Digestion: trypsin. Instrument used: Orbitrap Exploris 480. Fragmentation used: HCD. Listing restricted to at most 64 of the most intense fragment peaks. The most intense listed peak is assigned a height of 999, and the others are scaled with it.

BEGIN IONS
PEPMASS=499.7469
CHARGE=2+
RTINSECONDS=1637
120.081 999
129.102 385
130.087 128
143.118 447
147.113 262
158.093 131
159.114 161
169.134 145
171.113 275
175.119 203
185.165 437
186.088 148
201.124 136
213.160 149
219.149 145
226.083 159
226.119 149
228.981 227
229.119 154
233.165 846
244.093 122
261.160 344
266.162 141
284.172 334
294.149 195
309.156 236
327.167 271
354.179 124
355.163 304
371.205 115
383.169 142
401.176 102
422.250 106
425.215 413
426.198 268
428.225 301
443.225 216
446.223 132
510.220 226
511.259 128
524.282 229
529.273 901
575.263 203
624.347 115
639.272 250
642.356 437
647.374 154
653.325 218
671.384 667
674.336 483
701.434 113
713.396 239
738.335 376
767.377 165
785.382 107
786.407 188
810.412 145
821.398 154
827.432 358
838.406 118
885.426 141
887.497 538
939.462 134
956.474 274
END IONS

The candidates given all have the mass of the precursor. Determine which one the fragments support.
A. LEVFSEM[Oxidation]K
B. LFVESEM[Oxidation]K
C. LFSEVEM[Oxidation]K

Best fit: B
Matched b and y ions per candidate: 3 for A, 6 for B and 4 for C.

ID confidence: 0.99
Assigned peaks: imm F (120.08), y1-H2O (129.10), y1-NH3 (130.09), y1 (147.11), a2 (233.17), b2 (261.16), y2 (294.15), y4-CH4SO (446.22), y4 (510.22), y5 (639.27), y6-CH4SO (674.34), y6 (738.34)